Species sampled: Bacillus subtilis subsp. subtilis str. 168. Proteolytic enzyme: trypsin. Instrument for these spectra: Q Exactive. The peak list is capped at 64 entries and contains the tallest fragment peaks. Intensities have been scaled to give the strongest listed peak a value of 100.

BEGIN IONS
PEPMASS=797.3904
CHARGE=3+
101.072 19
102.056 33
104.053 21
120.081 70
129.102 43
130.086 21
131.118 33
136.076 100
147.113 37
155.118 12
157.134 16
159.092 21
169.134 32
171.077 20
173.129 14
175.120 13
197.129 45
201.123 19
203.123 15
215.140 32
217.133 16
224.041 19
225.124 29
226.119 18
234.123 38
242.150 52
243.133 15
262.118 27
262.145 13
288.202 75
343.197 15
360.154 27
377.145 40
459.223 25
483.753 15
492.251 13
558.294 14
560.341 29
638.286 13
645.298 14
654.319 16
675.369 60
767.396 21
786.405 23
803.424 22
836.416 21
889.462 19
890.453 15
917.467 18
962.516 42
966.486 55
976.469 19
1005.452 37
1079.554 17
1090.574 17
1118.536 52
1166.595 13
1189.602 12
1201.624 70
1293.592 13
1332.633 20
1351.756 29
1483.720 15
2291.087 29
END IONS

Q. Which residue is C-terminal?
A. Lysine (K).

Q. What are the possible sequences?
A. VPFDVWYSETSLYQN(+0.98)GKIDK
Assignment confidence: 0.99
Other candidates: none

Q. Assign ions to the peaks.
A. immonium Y 136.076, immonium F 120.081, y6 675.369, y8 966.486, b2 197.129, y1-H2O 129.102, y1 147.113, immonium E 102.056, a2 169.134, y5 560.341, y19 2291.087, int PFD 360.154, b4 459.223, y7-NH3 786.405, y7 803.424, y1-NH3 130.086, immonium W 159.092, immonium Q 101.072, b8-H2O 976.469, y13 1483.720, y8(2+) 483.753, b5 558.294, b11-H2O 1293.592, y2 262.145, y10 1166.595

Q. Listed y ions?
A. y1, y2, y5, y6, y7, y8, y10, y13 and y19.

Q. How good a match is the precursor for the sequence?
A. Compared with the calculated m/z (797.3899), the error amounts to +0.7 ppm.

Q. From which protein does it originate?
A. Arginine--tRNA ligase (argS, P46906), residues 255 to 274.

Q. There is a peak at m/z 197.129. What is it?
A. m/z 197.129 = b2; the first 2 residues (VP), charge 1+.